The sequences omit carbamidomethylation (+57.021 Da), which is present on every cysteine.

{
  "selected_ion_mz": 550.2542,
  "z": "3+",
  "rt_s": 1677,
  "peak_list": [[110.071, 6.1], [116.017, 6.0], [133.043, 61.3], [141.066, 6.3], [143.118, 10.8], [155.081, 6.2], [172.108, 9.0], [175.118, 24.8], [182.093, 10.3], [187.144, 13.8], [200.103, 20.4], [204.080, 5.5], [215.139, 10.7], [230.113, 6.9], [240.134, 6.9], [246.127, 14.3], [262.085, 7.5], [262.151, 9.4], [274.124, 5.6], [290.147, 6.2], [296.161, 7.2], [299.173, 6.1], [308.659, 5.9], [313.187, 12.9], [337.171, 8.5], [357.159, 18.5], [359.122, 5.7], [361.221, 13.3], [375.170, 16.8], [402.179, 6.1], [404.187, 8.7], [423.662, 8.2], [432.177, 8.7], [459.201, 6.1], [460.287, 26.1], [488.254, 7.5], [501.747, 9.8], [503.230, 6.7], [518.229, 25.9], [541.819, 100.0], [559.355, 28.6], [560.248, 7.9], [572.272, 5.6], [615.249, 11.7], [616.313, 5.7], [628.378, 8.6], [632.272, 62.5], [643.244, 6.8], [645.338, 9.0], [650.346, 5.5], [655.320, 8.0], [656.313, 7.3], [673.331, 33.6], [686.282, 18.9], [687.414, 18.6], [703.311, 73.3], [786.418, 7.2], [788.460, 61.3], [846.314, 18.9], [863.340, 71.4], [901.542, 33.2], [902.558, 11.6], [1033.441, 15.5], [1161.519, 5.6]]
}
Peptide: ITCIQGLCANNNDR
Reliability: high
PTMs: only the fixed ones
Molecular formula: C64H109N23O24S2
Monoisotopic mass: 1647.7457 Da
Precursor error: -3.0 ppm
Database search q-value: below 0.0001
Protein match: Transcobalamin-1 (TCN1, P20061)
Residues: 386-399
Protein's organism: Homo sapiens
Observed mass: 1647.741 Da
Peptide ends: one end was not made by the enzyme
Peaks accounted for: y1 175.118; y2 290.147; y3 404.187; y4 518.229; y5 632.272; y6 703.311; y7 863.340; y7(2+) 432.177; y9 1033.441; y10 1161.519; b2 215.139; b3 375.170; b4 488.254; b5 616.313; b6 673.331; b7 786.418; y5-NH3 615.249; y6-NH3 686.282; y7-NH3 846.314; y7-NH3(2+) 423.662; b3-H2O 357.159; b6-H2O 655.320; b6-NH3 656.313; a2 187.144; a6 645.338; internal CI-CO 246.127; internal TC 262.085; internal CI 274.124; internal IQG 299.173; internal CIQ 402.179; internal CIQG 459.201; internal TCIQ 503.230; imm(C(cam)) 133.043

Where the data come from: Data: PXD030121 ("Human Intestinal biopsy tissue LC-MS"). Organism: Homo sapiens. The sample: material: colon biopsy tissue; clinical group: severe ulcerative colitis; treatment: none (no infliximab history). The protease used was trypsin. Instrument: Orbitrap Exploris 480, HCD.